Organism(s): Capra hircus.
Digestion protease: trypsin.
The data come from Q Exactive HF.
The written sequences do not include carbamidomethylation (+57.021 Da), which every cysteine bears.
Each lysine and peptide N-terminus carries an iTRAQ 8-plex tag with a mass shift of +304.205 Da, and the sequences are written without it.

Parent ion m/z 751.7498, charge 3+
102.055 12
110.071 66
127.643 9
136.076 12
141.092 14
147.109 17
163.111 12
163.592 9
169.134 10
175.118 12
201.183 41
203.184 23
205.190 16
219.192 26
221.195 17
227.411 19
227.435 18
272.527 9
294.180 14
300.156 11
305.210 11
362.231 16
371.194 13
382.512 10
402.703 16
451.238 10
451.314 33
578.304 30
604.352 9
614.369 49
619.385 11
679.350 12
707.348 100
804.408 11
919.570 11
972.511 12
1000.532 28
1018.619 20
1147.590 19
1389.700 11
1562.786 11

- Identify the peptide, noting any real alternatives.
  * GSEEPPVFLEIHYK	99%

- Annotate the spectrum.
  y(1) +K 451.314, y(2) +Y 614.369, b(1) +G 362.231, b(3) +SE 578.304, b(4) +E 707.348, b(5) +P 804.408, b(7) +PV 1000.532, b(8) +F 1147.590, b(10) +LE 1389.700, a(4) 679.350, internal PPV 294.180, E immonium 102.055, H immonium 110.071, Y immonium 136.076, intact tag 305.210